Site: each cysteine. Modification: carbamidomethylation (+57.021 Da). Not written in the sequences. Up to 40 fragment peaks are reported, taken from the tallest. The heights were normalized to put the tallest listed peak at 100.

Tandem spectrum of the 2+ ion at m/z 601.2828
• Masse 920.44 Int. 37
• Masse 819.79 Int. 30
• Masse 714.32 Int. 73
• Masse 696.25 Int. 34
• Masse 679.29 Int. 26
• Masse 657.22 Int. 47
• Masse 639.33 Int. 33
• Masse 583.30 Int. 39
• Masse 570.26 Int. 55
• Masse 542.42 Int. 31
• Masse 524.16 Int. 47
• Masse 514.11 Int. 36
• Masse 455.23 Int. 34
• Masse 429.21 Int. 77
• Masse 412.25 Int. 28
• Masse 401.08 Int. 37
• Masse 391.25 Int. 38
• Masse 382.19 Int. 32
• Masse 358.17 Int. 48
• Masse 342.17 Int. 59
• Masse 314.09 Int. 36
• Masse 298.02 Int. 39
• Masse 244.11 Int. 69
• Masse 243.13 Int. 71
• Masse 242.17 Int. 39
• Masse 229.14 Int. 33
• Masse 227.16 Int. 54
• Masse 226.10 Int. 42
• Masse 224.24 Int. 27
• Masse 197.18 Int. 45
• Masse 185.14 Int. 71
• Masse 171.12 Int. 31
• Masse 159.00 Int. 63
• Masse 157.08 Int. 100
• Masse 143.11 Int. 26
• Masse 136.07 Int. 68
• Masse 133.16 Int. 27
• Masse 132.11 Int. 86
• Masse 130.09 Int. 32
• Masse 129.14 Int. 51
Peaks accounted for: 132.11 is y1; 157.08 is a2; 185.14 is b2; 242.17 is y2-H2O; 314.09 is b3; 412.25 is b4-NH3; 429.21 is b4; 657.22 is b6; 714.32 is b7
Best hit: SPEDLDGLDQL
Probability: 99%
Other contenders: none found
PTMs: none; Chemical formula: C50H80N12O22; Backbone bonds with an ion: 6 of 10; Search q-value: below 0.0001; Source protein: Malonyl CoA-acyl carrier protein transacylase (fabD, A0R0B2); Observed mass: 1200.551 Da; Order taken from the database: S1-P2, L5-D6, L8-Q10

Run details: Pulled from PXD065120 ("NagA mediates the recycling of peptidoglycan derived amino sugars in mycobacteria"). The sample was taken from Mycolicibacterium smegmatis. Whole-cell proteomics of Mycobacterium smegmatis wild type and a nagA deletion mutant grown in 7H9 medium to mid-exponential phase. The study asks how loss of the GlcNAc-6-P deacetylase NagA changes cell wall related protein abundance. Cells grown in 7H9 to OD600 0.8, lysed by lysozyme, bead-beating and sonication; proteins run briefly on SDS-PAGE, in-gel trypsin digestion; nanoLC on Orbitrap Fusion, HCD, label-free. enzyme=trypsin. Spectra were acquired on Orbitrap Fusion. Low-resolution MS/MS; allow 0.5 m/z on fragment masses.